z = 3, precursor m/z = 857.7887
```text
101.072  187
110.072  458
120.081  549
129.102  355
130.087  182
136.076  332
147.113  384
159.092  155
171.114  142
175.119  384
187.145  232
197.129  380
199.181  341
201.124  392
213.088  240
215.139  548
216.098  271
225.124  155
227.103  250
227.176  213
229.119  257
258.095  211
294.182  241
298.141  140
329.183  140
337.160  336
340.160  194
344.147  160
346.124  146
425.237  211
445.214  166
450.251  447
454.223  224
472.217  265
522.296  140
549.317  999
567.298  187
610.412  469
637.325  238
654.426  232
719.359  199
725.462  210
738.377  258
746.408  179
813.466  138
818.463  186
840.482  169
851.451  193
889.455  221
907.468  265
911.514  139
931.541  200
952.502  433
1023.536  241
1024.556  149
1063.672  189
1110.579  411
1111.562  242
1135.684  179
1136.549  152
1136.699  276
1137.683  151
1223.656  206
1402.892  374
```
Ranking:
* AQHIVPC[+57.0215]TISQLLSATLTDEVFK [99%]
Mods: carbamidomethylation on C7; Theoretical neutral mass: 2570.3414 Da; Mass error: +1.1 ppm; Bonds covered: 15 of 22; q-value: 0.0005; Source protein: Replication protein A 32 kDa subunit (Rpa2, Q63528); Location: 43-65; Protein's organism: Rattus norvegicus
Marked peaks:
```text
101.072  187 imm Q
110.072  458 imm H
120.081  549 imm F
129.102  355 y(1)-H2O
130.087  182 y(1)-NH3
136.076  332 unassigned
147.113  384 y(1)
159.092  155 unassigned
171.114  142 unassigned
175.119  384 unassigned
187.145  232 unassigned
197.129  380 y(3)²⁺
199.181  341 unassigned
201.124  392 unassigned
213.088  240 unassigned
215.139  548 unassigned
216.098  271 unassigned
225.124  155 unassigned
227.103  250 unassigned
227.176  213 unassigned
229.119  257 unassigned
258.095  211 unassigned
294.182  241 y(2)
298.141  140 unassigned
329.183  140 internal ISQ
337.160  336 b(3)
340.160  194 unassigned
344.147  160 internal DEV
346.124  146 internal TDE
425.237  211 unassigned
445.214  166 b(8)-H2O²⁺
450.251  447 b(4)
454.223  224 b(8)²⁺
472.217  265 unassigned
522.296  140 y(4)
549.317  999 b(5)
567.298  187 unassigned
610.412  469 unassigned
637.325  238 y(5)
654.426  232 unassigned
719.359  199 unassigned
725.462  210 unassigned
738.377  258 y(6)
746.408  179 unassigned
813.466  138 unassigned
818.463  186 unassigned
840.482  169 unassigned
851.451  193 y(7)
889.455  221 unassigned
907.468  265 unassigned
911.514  139 unassigned
931.541  200 unassigned
952.502  433 y(8)
1023.536  241 y(9)
1024.556  149 unassigned
1063.672  189 unassigned
1110.579  411 y(10)
1111.562  242 unassigned
1135.684  179 unassigned
1136.549  152 unassigned
1136.699  276 unassigned
1137.683  151 unassigned
1223.656  206 y(11)
1402.892  374 unassigned
```

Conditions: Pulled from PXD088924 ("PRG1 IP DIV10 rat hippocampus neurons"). Source species: Rattus norvegicus. Sample conditions: material: primary hippocampal neurons, immunoprecipitate; time: 10 days in vitro. Cleavage enzyme: trypsin. Acquired on Q Exactive HF-X. Fragment peaks have been charge-reduced to 1+ wherever their charge could be determined.